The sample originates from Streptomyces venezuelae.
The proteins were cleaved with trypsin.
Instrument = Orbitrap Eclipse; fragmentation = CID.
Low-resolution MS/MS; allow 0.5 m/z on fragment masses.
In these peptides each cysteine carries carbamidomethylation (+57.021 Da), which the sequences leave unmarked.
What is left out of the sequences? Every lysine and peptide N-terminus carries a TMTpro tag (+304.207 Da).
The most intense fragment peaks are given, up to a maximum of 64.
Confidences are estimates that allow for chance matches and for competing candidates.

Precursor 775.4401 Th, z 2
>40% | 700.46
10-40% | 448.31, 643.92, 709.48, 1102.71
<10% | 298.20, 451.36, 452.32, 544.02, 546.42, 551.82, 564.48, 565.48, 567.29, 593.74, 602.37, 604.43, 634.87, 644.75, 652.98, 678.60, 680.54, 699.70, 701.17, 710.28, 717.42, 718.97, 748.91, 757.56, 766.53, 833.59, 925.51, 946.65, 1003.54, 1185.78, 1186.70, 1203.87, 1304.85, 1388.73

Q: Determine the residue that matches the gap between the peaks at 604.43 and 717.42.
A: The interval measures 112.99 and matches leucine or isoleucine (L/I), residue mass 113.08.

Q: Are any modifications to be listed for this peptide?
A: No, none.

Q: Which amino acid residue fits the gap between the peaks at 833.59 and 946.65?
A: The residue matching the gap of 113.06 is leucine or isoleucine (L/I), residue mass 113.08.

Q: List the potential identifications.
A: GETQILGVTTLN
Confidence: almost certain

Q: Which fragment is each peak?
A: [(448.31, "y4"), (564.48, "a3"), (604.43, "y6"), (700.46, "y7-NH3"), (717.42, "y7"), (833.59, "b5"), (946.65, "b6"), (1102.71, "b8"), (1185.78, "b9-H2O"), (1186.70, "b9-NH3"), (1203.87, "b9"), (1304.85, "b10")]

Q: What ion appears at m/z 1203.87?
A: m/z 1203.87 is assigned as b9, that is, the first 9 residues (GETQILGVT), charge 1+.

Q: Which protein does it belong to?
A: Polyribonucleotide nucleotidyltransferase (pnp, A0A5P2DPI5), residues 370 to 381.

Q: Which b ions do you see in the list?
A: b5, b6, b8, b9 and b10.